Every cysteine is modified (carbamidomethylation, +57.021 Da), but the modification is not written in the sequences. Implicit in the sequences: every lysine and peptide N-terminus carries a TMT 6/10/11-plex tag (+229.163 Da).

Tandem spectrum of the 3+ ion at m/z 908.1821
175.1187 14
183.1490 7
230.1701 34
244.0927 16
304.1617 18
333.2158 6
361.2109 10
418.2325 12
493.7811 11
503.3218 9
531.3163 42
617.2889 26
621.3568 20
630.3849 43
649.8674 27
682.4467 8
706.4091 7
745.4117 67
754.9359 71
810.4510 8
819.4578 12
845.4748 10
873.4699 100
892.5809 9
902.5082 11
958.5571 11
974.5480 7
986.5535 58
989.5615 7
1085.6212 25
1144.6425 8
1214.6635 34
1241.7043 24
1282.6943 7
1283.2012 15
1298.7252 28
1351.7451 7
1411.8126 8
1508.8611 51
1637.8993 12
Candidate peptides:
#1 MGLVDQLVEPLGPGLKPSEER: 0.99
Mods: only the fixed ones; Chemical formula: C115[13C]8H206N28[15N]2O36S; Monoisotopic mass: 2721.5141 Da; Mass error: +3.8 ppm; Matched intensity: 93%; Cleavages seen: 17 of 20; Source protein: enoyl-CoA hydratase (HADHA, A0ABI7XMS2); Position in protein: 215-235; Organism: Felis catus; Precursor neutral mass: 2721.524 Da
Assigned peaks: 873.4699 b6, 754.9359 y12^2, 745.4117 b5, 986.5535 b7, 1508.8611 y12, 630.3849 b4, 531.3163 b3, 1214.6635 b9, 230.1701 intact tag, 1298.7252 y10, 649.8674 y10^2, 617.2889 y5, 1085.6212 b8, 1241.7043 y9, 621.3568 y9^2, 304.1617 y2, 244.0927 internal DQ, 175.1187 y1, 418.2325 b2, 819.4578 y13^2, 1637.8993 y13, 902.5082 precursor-NH3^3, 958.5571 a7, 845.4748 a6, 361.2109 b1, 503.3218 a3, 1144.6425 y8, 810.4510 y13-H2O^2, 1411.8126 y11, 974.5480 y6, 706.4091 y11^2, 989.5615 y16^2, 333.2158 a1

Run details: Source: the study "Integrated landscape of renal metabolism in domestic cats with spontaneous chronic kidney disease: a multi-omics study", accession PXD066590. The sample originates from Felis catus. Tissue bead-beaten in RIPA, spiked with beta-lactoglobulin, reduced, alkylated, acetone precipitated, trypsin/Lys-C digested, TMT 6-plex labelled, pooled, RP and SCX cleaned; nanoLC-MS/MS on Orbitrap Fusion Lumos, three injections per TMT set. Recorded for this sample: material: kidney medulla. The digesting enzyme was trypsin. Instrument = Orbitrap Fusion Lumos.